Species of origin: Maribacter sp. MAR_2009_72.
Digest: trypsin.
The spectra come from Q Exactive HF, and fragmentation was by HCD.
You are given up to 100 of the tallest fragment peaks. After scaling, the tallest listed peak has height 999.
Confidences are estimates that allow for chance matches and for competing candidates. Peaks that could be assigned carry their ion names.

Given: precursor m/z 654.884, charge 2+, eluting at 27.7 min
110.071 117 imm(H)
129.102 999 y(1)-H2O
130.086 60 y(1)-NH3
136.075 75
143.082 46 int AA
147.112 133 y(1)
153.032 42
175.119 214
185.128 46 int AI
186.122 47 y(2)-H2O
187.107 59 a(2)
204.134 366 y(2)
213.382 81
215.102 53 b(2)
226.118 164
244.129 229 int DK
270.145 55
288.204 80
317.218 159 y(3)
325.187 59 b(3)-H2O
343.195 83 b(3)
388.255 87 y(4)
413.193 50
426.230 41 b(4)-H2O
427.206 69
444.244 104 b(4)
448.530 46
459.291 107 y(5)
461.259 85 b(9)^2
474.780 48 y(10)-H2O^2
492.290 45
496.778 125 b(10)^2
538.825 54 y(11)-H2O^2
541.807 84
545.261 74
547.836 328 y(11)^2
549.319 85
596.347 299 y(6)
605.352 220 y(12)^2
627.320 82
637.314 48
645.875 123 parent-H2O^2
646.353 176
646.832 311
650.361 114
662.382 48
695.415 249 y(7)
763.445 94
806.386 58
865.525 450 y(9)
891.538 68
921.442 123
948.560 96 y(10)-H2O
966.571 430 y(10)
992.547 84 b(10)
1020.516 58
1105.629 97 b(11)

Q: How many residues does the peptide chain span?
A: Residue count: 13.

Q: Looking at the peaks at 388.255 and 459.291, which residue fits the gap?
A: The residue matching the gap of 71.036 is alanine (A), residue mass 71.037.

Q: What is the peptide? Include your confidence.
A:
  VDKTGIVHAAIGK (99%)

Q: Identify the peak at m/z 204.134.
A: At m/z 204.134 the ion is y(2), which denotes the last 2 residues (GK), charge 1+.